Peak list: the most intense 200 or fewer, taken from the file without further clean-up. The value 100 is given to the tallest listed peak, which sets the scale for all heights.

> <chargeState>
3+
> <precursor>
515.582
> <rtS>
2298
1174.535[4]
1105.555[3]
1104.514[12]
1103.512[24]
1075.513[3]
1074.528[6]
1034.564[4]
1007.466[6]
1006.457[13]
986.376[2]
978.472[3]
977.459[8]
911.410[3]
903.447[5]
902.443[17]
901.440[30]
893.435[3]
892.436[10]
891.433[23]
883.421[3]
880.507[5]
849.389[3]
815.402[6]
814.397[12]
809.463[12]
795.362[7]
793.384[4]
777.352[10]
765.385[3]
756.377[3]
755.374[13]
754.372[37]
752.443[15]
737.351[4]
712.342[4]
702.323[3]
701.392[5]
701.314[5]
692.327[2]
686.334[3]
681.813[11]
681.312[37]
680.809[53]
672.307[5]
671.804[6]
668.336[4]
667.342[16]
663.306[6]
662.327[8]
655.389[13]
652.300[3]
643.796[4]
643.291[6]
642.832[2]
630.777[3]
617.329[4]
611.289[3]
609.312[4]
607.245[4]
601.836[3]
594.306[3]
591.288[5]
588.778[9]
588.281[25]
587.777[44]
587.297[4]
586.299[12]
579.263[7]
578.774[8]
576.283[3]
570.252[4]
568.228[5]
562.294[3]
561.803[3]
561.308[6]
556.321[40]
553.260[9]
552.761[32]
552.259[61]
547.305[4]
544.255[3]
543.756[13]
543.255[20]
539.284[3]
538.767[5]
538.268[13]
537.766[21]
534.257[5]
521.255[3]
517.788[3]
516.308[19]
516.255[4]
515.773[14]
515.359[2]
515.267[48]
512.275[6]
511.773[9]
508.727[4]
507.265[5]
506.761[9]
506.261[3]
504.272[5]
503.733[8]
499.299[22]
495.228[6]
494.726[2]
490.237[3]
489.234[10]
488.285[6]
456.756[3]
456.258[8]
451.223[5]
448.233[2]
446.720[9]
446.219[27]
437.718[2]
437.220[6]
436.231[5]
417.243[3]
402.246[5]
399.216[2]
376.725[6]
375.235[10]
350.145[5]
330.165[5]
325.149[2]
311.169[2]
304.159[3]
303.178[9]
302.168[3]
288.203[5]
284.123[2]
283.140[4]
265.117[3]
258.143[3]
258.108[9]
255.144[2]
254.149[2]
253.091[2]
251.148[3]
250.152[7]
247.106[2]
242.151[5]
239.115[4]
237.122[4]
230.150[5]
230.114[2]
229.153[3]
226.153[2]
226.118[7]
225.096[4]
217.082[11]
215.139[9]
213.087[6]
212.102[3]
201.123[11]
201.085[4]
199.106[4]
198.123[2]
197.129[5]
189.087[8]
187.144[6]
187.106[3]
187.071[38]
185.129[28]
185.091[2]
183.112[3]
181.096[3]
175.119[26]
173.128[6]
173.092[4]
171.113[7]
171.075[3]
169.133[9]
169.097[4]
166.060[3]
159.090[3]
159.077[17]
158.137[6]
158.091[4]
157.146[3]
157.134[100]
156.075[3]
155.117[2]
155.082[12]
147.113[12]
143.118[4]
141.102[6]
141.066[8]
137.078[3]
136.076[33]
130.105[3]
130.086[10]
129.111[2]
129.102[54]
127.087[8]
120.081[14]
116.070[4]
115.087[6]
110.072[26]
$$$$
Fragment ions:
110.072,Imm-H
136.076,Imm-Y
137.078,Imm-Y isotope
141.102,int. AP-CO
143.118,int. LG-CO
157.134,a2
158.091,y1-NH3
158.137,a2 isotope
159.077,int. GE-CO
169.097,int. AP
171.113,int. LG
173.092,int. EA-CO
173.128,int. SL-CO
175.119,y1
183.112,int. SL-H2O
185.091,int. PD-CO
185.129,b2
187.071,int. GE
189.087,int. ES-CO
201.085,int. EA
201.123,int. SL
213.087,int. PD
217.082,int. ES
225.096,int. HS
242.151,b3
253.091,int. DH
258.108,int. GEA
284.123,int. APD
288.203,y2
330.165,int. ESL
350.145,int. PDH
375.235,y3
446.219,y7++
446.720,y7++ isotope
494.726,y8-H2O++
503.733,y8++
504.272,y4
539.284,b6
543.255,y9-H2O++
543.756,y9-H2O++ isotope
544.255,y9-H2O++ 2nd isotope
552.259,y9++
552.761,y9++ isotope
553.260,y9++ 2nd isotope
578.774,y10-H2O++
579.263,y10-NH3++
587.777,y10++
588.281,y10++ isotope
588.778,y10++ 2nd isotope
643.291,y11-H2O++
643.796,y11-H2O++ isotope
652.300,y11++
667.342,y5
671.804,y12-H2O++
672.307,y12-H2O++ isotope
680.809,y12++
681.312,y12++ isotope
681.813,y12++ 2nd isotope
737.351,y13++
754.372,y6
755.374,y6 isotope
756.377,y6 2nd isotope
891.433,y7
892.436,y7 isotope
893.435,y7 2nd isotope
1006.457,y8
1007.466,y8 isotope
1103.512,y9
1104.514,y9 isotope
Peptide call: ALGEAPDHSYESLR
ID confidence: very strong
Mods: none
Backbone bonds with an ion: 13 of 13
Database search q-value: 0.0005
Protein's organism: Homo sapiens
Precursor neutral mass: 1543.724 Da
Cleavage: one end was not made by the enzyme
Order not fixed by the main ion series: none

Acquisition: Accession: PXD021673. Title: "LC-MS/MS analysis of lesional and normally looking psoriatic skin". Organism(s): Homo sapiens. Sample conditions: material: healthy skin; clinical group: healthy volunteer. The peptides come from proteins digested with trypsin. Acquired on Q Exactive with HCD.